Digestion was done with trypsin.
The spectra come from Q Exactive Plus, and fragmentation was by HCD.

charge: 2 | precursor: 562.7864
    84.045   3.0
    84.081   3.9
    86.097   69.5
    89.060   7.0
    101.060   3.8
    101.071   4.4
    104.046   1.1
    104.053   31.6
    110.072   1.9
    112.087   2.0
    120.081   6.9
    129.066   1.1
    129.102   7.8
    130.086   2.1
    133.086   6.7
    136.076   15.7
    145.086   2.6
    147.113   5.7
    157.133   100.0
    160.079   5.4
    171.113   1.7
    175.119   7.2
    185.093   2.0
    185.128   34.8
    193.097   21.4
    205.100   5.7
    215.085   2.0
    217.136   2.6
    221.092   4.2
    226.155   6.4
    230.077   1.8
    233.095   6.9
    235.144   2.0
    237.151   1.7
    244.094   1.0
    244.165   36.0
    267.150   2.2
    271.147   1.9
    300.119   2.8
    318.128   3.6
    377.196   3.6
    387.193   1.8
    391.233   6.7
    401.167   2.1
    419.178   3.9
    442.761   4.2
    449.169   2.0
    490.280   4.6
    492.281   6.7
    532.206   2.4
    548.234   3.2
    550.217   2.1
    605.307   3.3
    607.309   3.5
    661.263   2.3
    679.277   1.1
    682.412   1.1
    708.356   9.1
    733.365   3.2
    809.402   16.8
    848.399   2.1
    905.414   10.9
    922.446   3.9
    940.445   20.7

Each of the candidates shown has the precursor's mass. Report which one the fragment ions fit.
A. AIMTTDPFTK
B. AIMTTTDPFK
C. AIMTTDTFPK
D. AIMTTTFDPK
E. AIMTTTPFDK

Answer: C

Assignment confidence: 99%
Peaks accounted for:
84.081  immonium K-NH3
86.097  immonium L/I
104.053  immonium M
120.081  immonium F
129.102  y1-H2O
130.086  y1-NH3
147.113  y1
157.133  a2
185.128  b2
205.100  int(MT-CO)
215.085  int(MT-H2O)
226.155  y2-H2O
233.095  int(MT)
244.165  y2
300.119  int(TTD-H2O)
318.128  int(TTD)
391.233  y3
419.178  int(TTDT)
449.169  int(MTTD)
492.281  y4
607.309  y5
708.356  y6
809.402  y7
940.445  y8
Looks chimeric with: GYGDQDLAMR/2 at m/z 563.25, with y1 175.119, b2 221.092, y3 377.196, y4 490.280, y5 605.307, y6 733.365, y8 905.414